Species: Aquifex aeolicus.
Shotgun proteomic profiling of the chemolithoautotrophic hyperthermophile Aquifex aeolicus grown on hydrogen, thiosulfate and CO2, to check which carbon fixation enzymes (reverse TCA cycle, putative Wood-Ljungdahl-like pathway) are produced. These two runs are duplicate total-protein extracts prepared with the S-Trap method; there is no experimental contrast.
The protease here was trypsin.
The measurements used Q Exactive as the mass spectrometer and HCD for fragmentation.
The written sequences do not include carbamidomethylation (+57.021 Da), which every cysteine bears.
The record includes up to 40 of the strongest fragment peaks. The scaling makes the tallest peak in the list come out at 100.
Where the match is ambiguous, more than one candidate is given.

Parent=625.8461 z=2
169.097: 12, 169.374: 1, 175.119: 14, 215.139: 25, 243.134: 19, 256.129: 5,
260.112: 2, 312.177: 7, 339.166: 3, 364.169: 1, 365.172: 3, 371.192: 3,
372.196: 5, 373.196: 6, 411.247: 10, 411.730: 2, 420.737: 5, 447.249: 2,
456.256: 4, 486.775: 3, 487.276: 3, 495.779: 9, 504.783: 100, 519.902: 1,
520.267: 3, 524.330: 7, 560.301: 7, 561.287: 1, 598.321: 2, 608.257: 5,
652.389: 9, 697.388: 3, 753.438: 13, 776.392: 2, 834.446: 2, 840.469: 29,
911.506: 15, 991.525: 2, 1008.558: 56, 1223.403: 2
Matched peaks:
y1 175.119
y2 312.177
y3 411.247
y4 524.330
y5 652.389
y6 753.438
y7 840.469
y7++ 420.737
y8 911.506
y8++ 456.256
y9 1008.558
y9++ 504.783
b2 243.134
y7-H2O++ 411.730
y8-H2O++ 447.249
y9-NH3 991.525
y9-H2O++ 495.779
y10-H2O++ 560.301
a2 215.139
internal PA 169.097
internal PAS 256.129
internal PASTQI 598.321
ID: IEPASTQIVHR 99%
Matched intensity: 88%; Organism: Aquifex aeolicus; Order not shown by the fragments: I1-E2